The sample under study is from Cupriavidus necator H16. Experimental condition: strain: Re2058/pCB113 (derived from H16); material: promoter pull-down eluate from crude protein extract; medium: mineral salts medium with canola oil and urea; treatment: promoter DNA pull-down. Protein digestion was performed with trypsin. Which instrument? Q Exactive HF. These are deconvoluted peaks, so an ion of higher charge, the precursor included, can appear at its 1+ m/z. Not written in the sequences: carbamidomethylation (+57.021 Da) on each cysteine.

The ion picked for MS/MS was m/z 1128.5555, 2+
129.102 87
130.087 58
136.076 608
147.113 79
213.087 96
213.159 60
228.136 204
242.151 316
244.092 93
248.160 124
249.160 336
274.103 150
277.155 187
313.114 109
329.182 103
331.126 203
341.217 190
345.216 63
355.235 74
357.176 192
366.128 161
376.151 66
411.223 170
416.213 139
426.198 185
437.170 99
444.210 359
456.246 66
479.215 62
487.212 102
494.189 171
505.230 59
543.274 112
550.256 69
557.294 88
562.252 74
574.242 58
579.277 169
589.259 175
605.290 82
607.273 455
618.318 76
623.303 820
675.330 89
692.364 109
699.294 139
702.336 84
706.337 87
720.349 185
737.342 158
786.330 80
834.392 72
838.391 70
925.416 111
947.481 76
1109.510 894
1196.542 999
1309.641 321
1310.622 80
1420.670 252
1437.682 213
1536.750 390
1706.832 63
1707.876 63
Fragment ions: 147.11 = y1+; 248.16 = y2+; 411.22 = y3+; 623.30 = y5+; 737.34 = y6+; 838.39 = y7+; 925.42 = y8+; 1109.51 = y10+; 1196.54 = y11+; 1437.68 = y13+; 1536.75 = y14+; 277.16 = b2+; 479.22 = b4+; 550.26 = b5+; 607.27 = b6+; 720.35 = b7+; 947.48 = b9+; 129.10 = y1-H2O+; 130.09 = y1-NH3+; 605.29 = y5-H2O+; 1420.67 = y13-NH3+; 589.26 = b6-H2O+; 249.16 = a2+; 579.28 = a6+; 692.36 = a7+; 213.09 = int(PD); 213.16 = int(IV); 228.14 = int(VQ); 242.15 = int(QI); 244.09 = int(DAG); 274.10 = int(SDA); 329.18 = int(QIS); 331.13 = int(SDAG); 341.22 = int(IVQ); 357.18 = int(DAGI); 366.13 = int(YSD); 376.15 = int(PDY); 437.17 = int(YSDA); 487.21 = int(PSSTN); 136.08 = imm(Y)
Shortlist:
1. IYSDAGIVQISPSSTNPDYTK [almost certain]
Intensity explained: 77% | Precursor neutral mass: 2255.096 Da | Stretches of unproven order: I1-Y2, S3-D4, P12-S13, P17-D18